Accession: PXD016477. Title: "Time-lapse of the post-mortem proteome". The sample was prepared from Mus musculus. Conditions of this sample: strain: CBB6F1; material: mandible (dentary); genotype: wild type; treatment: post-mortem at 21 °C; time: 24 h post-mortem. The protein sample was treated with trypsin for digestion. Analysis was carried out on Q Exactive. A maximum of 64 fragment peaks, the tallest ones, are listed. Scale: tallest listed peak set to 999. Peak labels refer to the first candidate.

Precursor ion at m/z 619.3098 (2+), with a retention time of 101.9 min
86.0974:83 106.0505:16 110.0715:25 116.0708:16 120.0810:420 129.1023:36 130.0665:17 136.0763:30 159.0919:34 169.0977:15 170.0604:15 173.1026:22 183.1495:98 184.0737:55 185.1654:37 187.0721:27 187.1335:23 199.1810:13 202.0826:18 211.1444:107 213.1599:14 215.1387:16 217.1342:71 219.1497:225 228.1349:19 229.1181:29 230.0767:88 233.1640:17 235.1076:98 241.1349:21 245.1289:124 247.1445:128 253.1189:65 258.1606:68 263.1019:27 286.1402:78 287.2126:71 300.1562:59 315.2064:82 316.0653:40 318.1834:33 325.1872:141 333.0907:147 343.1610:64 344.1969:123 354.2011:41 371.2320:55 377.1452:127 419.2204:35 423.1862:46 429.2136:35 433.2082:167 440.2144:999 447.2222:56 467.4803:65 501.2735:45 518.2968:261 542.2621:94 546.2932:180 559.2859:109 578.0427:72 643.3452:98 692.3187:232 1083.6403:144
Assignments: {"imm(L/I)": 86.0974, "y(1)": 106.0505, "imm(F)": 120.0810, "a(2)": 219.1497, "y(2)-H2O": 235.1076, "b(2)": 247.1445, "y(2)": 253.1189, "internal VEG": 286.1402, "internal EGL": 300.1562, "internal PIN": 325.1872, "internal IND": 343.1610, "internal NDF": 377.1452, "b(4)": 433.2082, "internal PIND": 440.2144, "a(5)": 518.2968, "b(5)": 546.2932, "b(6)": 643.3452}
Possible sequences:
  FVEGLPINDFS - 0.99
Chemical formula: C58H84N12O18
Theoretical neutral mass: 1236.6027 Da
Bonds covered: 6 of 10
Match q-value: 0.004
From protein: Malate dehydrogenase, cytoplasmic (Mdh1, P14152)
Species: Mus musculus
Residues whose order the peaks leave open: F1-V2, E3-G4, I7-D9